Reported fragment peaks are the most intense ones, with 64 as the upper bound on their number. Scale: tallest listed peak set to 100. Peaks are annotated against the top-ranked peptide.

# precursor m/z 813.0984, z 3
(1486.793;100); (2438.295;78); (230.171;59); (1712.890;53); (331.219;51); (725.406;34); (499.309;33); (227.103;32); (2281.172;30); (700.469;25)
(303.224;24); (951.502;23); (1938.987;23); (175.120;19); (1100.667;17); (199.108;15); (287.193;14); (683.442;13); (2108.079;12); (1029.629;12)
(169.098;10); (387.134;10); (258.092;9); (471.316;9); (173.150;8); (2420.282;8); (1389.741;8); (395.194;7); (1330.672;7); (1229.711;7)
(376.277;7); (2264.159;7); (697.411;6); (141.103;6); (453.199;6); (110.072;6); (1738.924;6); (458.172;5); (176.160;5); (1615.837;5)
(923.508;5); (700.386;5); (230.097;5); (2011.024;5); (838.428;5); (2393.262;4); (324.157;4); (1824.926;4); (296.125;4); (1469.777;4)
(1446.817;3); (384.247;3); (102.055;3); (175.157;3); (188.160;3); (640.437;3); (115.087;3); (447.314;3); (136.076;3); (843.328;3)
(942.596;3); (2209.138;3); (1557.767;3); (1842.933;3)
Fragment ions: 102.06 is E immonium; 141.10 is int(PA-CO); 169.10 is int(PA); 175.12 is y1; 199.11 is int(PE-CO); 227.10 is int(PE); 230.10 is int(PC[Carbamidomethyl]-CO); 230.17 is tag ion; 258.09 is int(PC[Carbamidomethyl]); 303.22 is a1; 324.16 is int(PEP); 331.22 is b1; 387.13 is int(EPC[Carbamidomethyl]); 395.19 is int(PAPE); 453.20 is int(PEPE); 458.17 is int(PC[Carbamidomethyl]EA); 471.32 is a3; 499.31 is b3; 683.44 is y4-NH3; 697.41 is a5; 700.47 is y4; 725.41 is b5; 923.51 is a7; 942.60 is y6; 951.50 is b7; 1029.63 is y7; 1100.67 is y8; 1229.71 is y9; 1389.74 is y10; 1469.78 is y11-NH3; 1486.79 is y11; 1615.84 is y12; 1712.89 is y13; 1938.99 is y15
Likeliest peptide: [TMT6plex]-TPAPEPEPC[Carbamidomethyl]EASELPAK[TMT6plex]R [very high, 99%]
PTMs: a TMT 6/10/11-plex tag on the N-terminus, carbamidomethylation on C9 and a TMT 6/10/11-plex tag on K17
Molecular formula: C100[13C]8H175N25[15N]2O34S
Theoretical neutral mass: 2436.2725 Da
Explained intensity: 72%
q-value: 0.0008

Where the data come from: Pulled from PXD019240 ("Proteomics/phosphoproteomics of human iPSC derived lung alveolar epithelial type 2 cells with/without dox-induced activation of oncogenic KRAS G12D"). In terms of species, the sample is from Homo sapiens. The sample: strain: iPSC line with NKX2-1 GFP and SFTPC tdTomato reporters; material: iPSC-derived alveolar epithelial type 2 cells; genotype: doxycycline-inducible KRAS G12D in AAVS1; extract: whole proteome; tmt mix: doxycycline vs vehicle. Protease: trypsin. The instrument used was Q Exactive HF-X. Charge deconvolution was applied to those fragments whose charge was readable.